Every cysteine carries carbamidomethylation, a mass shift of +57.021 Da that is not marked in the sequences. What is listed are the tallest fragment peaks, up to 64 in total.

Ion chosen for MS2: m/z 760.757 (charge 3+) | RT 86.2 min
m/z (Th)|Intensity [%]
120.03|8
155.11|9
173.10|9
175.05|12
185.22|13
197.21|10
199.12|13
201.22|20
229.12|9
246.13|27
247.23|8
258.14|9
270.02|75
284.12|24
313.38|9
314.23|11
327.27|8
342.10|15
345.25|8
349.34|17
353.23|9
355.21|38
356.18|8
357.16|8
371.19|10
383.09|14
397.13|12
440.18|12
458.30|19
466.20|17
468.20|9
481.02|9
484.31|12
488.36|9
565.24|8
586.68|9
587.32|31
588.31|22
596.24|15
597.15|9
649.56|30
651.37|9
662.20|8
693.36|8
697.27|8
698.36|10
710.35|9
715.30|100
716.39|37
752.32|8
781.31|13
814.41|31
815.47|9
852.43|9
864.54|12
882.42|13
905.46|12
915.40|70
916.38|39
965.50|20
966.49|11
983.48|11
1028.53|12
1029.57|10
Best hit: IGLLAQNATTPGDITVQELVAR (prob. 99%)
PTMs: none
Molecular formula: C99H170N28O33
Explained intensity: 53%
Bonds covered: 16 of 21
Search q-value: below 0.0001
Neutral mass: 2279.249 Da
Order taken from the database: I1-L3, P11-D13, E18-L19
Peak annotations:
173.10  y3++
175.05  y1
246.13  y2
284.12  b3
345.25  y3
397.13  b4
458.30  y4 or y8++
468.20  b5
587.32  y5
596.24  b6
649.56  y12++
693.36  b7-NH3
697.27  y6-H2O
698.36  y6-NH3
710.35  b7
715.30  y6
716.39  y6 13C
781.31  b8
814.41  y7
815.47  y7 13C
882.42  b9
915.40  y8
916.38  y8 13C
965.50  b10-H2O
983.48  b10
1028.53  y9

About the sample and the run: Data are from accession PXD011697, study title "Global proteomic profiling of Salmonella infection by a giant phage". This one is from Salmonella phage SPN3US. Conditions of this sample: material: cells; medium: M9CA medium with glucose. Digestion of the proteins employed trypsin. Acquired on Orbitrap Fusion Lumos. Fragment masses are of low resolution, good to about 0.5 m/z.